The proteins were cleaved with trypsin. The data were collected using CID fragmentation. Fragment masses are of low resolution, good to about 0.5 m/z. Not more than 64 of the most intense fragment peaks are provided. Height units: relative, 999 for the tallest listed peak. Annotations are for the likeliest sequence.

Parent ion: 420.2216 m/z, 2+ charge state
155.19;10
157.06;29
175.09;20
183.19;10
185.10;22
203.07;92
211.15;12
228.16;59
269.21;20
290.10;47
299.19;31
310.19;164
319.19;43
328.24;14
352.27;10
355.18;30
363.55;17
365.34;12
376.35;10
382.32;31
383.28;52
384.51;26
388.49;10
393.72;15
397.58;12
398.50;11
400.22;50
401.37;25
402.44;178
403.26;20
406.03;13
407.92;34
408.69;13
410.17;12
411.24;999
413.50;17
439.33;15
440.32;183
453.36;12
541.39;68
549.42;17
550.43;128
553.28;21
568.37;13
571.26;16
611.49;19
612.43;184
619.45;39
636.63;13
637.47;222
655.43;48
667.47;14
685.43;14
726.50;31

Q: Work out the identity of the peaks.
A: y3 (382.32), y5 (550.43), y6 (637.47), y6++ (319.19), b2 (203.07), b3 (290.10), y6-H2O (619.45), y6-H2O++ (310.19), b2-H2O (185.10), b5-H2O (440.32), b6-H2O (553.28), parent-H2O++ (411.24)

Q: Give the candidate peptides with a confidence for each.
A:
1. SDSPALNK(+8.01) (very strong)

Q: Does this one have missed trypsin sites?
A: No site was missed.

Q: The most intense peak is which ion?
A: At m/z 411.24 the ion is parent-H2O++, which denotes the whole peptide after loss of water.

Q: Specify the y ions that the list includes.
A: y3, y5 and y6.

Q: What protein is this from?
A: Small ribosomal subunit protein uS12 (rpsL, A6QEJ7), residues 19 to 26.